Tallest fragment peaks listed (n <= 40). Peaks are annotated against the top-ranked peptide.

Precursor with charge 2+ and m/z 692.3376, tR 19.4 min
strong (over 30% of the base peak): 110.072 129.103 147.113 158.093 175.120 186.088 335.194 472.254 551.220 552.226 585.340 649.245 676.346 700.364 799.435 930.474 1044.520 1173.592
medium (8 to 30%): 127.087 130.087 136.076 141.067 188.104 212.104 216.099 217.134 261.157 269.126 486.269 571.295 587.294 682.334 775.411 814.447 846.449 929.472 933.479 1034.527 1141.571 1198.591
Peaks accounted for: immonium H 110.07, y1-H2O 129.10, y1-NH3 130.09, y1 147.11, a2 158.09, b2 186.09, int(PN) 212.10, int(GPN) 269.13, y3 335.19, y4 472.25, y10++ 571.30, y5 585.34, y6 700.36, y7 799.44, y8 930.47, y9 1044.52, y10 1141.57, y11 1198.59
Peptide: NAGPNMVDIHSTK
P(correct): 99%
Other possibilities: n/a
Mods: none
Mass error: -0.4 ppm
Bonds covered: 10 of 12
Measured neutral mass: 1382.661 Da

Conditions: Cleavage enzyme: trypsin. Spectra were acquired by HCD fragmentation.